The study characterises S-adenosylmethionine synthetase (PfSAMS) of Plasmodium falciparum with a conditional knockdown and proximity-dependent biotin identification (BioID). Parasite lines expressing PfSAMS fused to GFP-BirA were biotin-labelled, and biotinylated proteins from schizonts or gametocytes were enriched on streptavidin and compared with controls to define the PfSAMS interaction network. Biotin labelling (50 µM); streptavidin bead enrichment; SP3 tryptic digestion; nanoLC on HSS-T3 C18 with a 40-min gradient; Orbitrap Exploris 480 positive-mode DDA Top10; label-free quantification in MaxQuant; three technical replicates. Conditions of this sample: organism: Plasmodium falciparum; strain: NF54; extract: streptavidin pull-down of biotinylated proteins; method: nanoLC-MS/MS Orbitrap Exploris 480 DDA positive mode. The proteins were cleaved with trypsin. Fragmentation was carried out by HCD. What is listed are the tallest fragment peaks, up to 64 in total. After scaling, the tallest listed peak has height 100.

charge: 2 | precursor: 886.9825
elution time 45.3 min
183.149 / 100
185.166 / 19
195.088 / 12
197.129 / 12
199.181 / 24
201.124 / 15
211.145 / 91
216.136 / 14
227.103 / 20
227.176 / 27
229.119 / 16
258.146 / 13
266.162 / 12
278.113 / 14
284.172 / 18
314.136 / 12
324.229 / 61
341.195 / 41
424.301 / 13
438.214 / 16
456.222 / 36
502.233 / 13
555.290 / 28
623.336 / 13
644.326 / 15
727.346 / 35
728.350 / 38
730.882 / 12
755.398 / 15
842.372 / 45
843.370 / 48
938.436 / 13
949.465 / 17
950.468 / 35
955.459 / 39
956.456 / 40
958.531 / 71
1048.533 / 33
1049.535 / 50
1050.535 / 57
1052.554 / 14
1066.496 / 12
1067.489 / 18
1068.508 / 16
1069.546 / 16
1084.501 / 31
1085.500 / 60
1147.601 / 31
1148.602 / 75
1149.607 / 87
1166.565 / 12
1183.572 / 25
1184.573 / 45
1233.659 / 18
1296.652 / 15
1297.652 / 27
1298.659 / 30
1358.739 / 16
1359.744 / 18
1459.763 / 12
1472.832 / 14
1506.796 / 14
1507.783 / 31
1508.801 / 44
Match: LLSPEFQPIVEELMK - 90%
Chemical formula: C82H133N17O24S | Monoisotopic mass: 1771.9430 Da | Intensity explained: 9% | Bond coverage: 4 of 14
Fragment ions:
199.181 a2
227.176 b2
958.531 y8
1069.546 y9-NH3
1233.659 y10
1459.763 y12